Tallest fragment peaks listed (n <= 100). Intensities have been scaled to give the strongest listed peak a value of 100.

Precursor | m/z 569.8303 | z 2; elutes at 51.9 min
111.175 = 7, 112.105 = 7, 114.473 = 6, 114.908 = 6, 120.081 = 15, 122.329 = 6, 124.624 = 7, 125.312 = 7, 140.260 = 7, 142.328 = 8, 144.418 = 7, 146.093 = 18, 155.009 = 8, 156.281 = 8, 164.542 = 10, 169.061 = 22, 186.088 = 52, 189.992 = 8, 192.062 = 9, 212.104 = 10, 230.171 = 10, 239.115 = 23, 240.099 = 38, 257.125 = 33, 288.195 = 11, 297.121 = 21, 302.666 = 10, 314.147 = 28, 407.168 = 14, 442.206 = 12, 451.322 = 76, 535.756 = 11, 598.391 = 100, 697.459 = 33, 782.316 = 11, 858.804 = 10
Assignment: GQQQVFK[+304.2071] 0.98
PTMs: a TMTpro tag on K7
Elemental formula: C45[13C]7H84N12[15N]2O14
Precursor mass error: -0.6 ppm
Bond coverage: 5 of 6
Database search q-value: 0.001
From protein: Trifunctional enzyme subunit alpha, mitochondrial (Hadha, Q8BMS1)
Taxon: Mus musculus
Neutral mass: 1137.646 Da
Peak assignments:
120.081 immonium F
169.061 b2-NH3
186.088 b2
257.125 QQ internal
297.121 b3-NH3
314.147 b3
442.206 b4
451.322 y1
598.391 y2
697.459 y3

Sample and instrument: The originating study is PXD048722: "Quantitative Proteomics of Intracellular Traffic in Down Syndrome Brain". Taxonomy: Mus musculus. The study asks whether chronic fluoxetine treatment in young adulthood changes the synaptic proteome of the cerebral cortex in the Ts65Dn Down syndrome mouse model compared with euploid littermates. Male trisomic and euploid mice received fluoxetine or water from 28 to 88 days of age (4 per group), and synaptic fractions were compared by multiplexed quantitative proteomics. Sample details: strain: Ts65Dn x B6C3F1 offspring; material: cerebral cortex synaptic fraction; extract: Triton-insoluble synaptic fraction. Digest: trypsin. The instrument used was Orbitrap Fusion.